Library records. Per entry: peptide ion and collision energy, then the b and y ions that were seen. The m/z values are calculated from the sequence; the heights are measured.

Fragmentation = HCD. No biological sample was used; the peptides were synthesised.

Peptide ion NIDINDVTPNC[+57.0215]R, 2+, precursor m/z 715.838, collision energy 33
175.1190 34 y1
228.1343 63 b2
335.1496 4 y2
343.1612 67 b3
449.1925 2 y3
456.2453 5 b4
546.2453 78 y4
647.2930 61 y5
685.3151 2 b6
746.3614 46 y6
784.3835 1 b7
861.3883 35 y7
885.4312 1 b8
975.4313 100 y8
1088.5153 37 y9
1203.5422 97 y10
1316.6263 1 y11

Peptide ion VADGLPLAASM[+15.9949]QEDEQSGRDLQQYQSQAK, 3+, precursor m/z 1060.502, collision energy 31
147.1128 4 y1
171.1128 13 b2
286.1397 19 b3
343.1612 34 b4
346.2085 1 y3
433.2405 10 y4
456.2453 21 b5
547.2855 2 y9(2+)
553.2980 3 b6
561.2991 3 y5
666.3821 1 b7
724.3624 3 y6
737.4192 3 b8
818.9055 3 y14(2+)
852.4210 1 y7
883.4268 4 y15(2+)
940.9403 5 y16(2+)
980.4796 1 y8
1093.5636 8 y9
1186.5245 20 y20(2+)
1222.0431 29 y21(2+)
1257.5616 19 y22(2+)
1314.1038 2 y23(2+)
1362.6301 100 y24(2+)
1417.6486 1 b26(2+)
1421.7131 1 y12
1505.1964 2 y27(2+)
1543.6945 2 b15
1765.8463 2 y15

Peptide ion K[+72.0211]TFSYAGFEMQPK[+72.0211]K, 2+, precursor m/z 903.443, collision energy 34
147.1128 14 y1
302.1711 42 b2
347.2289 13 y2
444.2816 100 y3
449.2395 14 b3
536.2715 7 b4
572.3402 5 y4
703.3807 13 y5
832.4233 10 y6
979.4917 4 y7
1036.5132 25 y8
1107.5503 28 y9
1270.6136 10 y10
1357.6456 14 y11
1504.7141 8 y12

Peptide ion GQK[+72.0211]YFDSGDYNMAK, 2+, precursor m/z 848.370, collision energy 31
147.1128 15 y1
186.0873 32 b2
218.1499 16 y2
349.1904 9 y3
386.2034 100 b3
443.1922 1 y8(2+)
463.2333 11 y4
478.2114 1 b8(2+)
549.2667 7 b4
626.2966 25 y5
696.3351 1 b5
739.7983 1 b12(2+)
741.3236 5 y6
755.8296 1 y12(2+)
798.3451 12 y7
811.3621 1 b6
885.3771 19 y8
1000.4041 10 y9
1147.4724 5 y10

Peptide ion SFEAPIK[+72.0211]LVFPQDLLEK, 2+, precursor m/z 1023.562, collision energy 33
147.1128 9 y1
235.1077 68 b2
276.1554 9 y2
364.1503 37 b3
389.2395 12 y3
435.1874 10 b4
502.3235 19 y4
532.2402 7 b5
617.3505 14 y5
645.3243 3 b6
715.3900 4 b12(2+)
745.4091 5 y6
806.4714 1 y13(2+)
842.4618 100 y7
845.4404 4 b7
958.5244 2 b8
989.5302 56 y8
1057.5928 2 b9
1088.5986 27 y9
1201.6827 22 y10
1401.7988 13 y11
1514.8828 1 y12
1611.9357 7 y13
1682.9728 1 y14

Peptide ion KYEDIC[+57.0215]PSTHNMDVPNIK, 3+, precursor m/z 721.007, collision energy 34
147.1128 53 y1
260.1969 25 y2
292.1656 11 b2
343.1976 5 y6(2+)
374.2398 10 y3
421.2082 9 b3
471.2926 100 y4
534.2687 14 y9(2+)
536.2351 15 b4
570.3610 37 y5
584.7926 4 y10(2+)
616.2742 4 b10(2+)
649.3192 20 b5
673.2957 15 b11(2+)
676.8350 29 y12(2+)
685.3879 10 y6
738.8159 3 b12(2+)
756.8503 17 y13(2+)
796.3294 45 b13(2+)
809.3498 25 b6
813.3923 5 y14(2+)
816.4284 14 y7
845.8636 23 b14(2+)
870.9058 5 y15(2+)
894.3900 3 b15(2+)
930.4713 30 y8
935.4271 8 y16(2+)
951.4114 7 b16(2+)
993.4346 4 b8
1016.9588 11 y17(2+)
1067.5303 19 y9
1094.4823 23 b9
1168.5779 5 y10
1231.5413 3 b10
1255.6100 4 y11
1352.6627 31 y12
1512.6934 6 y13
1591.6516 3 b13
1690.7200 5 b14

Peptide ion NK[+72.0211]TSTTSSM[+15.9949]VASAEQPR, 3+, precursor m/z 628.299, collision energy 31
175.1190 62 y1
252.1266 1 b4(2+)
272.1717 20 y2
315.1663 35 b2
400.2303 17 y3
416.2140 8 b3
440.2064 2 b8(2+)
513.7241 6 b9(2+)
529.2729 41 y4
589.7772 7 y11(2+)
600.3100 31 y5
687.3420 79 y6
690.8248 1 y13(2+)
705.3414 43 b6
758.3792 100 y7
792.3734 1 b7
806.3619 3 b15(2+)
857.4476 24 y8
879.4054 3 b8
1026.4408 8 b9
1091.5150 8 y10
1125.5093 5 b10
1279.5947 1 y12

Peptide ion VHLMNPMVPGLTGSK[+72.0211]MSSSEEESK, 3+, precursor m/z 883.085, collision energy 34
147.1128 30 y1
234.1448 29 y2
237.1346 26 b2
346.6811 17 b6(2+)
350.2187 38 b3
363.1874 13 y3
481.2592 12 b4
492.2300 19 y4
595.3021 93 b5
621.2726 10 y5
692.3549 15 b6
708.3046 21 y6
795.3367 25 y7
823.3953 50 b7
863.3960 42 y16(2+)
882.3687 68 y8
883.4435 19 b16(2+)
922.4637 100 b8
1013.4092 65 y9
1189.6221 12 b11
1213.5253 17 y10
1300.5573 18 y11
1357.5787 34 y12
1458.6265 26 y13
1725.7848 21 y16

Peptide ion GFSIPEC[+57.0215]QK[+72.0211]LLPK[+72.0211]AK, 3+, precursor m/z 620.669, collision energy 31
147.1128 46 y1
205.0972 37 b2
218.1499 10 y2
292.1292 40 b3
418.2660 14 y3
502.2660 1 b5
515.3188 100 y4
615.3497 1 y9(2+)
628.4028 29 y5
673.3447 1 b11(2+)
721.8710 1 b12(2+)
741.4869 27 y6
828.4554 46 y13(2+)
919.3978 1 b8
941.6030 8 y7
1069.6616 3 y8

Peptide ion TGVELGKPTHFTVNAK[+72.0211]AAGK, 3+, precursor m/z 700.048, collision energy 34
147.1128 25 y1
159.0764 86 b2
204.1343 63 y2
258.1448 88 b3
275.1714 67 y3
343.1976 10 b7(2+)
346.2085 62 y4
387.1874 64 b4
500.2715 16 b5
510.7773 8 b10(2+)
546.3246 23 y5
557.2930 5 b6
608.3276 36 y11(2+)
617.3617 31 y6
634.8353 8 b12(2+)
658.8515 6 y12(2+)
684.3695 5 b13(2+)
685.3879 4 b7
707.3779 61 y13(2+)
731.4046 70 y7
771.4254 21 y14(2+)
776.9095 5 b15(2+)
782.4407 6 b8
799.9361 82 y15(2+)
830.4730 43 y8
856.4781 65 y16(2+)
883.4883 6 b9
912.4861 44 b17(2+)
920.9995 54 y17(2+)
931.5207 100 y9
970.5336 10 y18(2+)
976.5154 5 b19(2+)
999.0444 8 y19(2+)
1020.5472 19 b10
1078.5891 67 y10
1215.6481 24 y11
1316.6957 11 y12
1367.7318 9 b13
1413.7485 61 y13

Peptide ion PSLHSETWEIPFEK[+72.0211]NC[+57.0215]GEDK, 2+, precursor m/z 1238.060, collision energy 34
147.1128 49 y1
185.0921 41 b2
262.1397 27 y2
435.2350 57 b4
522.2671 39 b5
651.3097 54 b6
912.9091 30 y14(2+)
938.4366 48 b8
1067.4792 80 b9
1180.5634 100 b10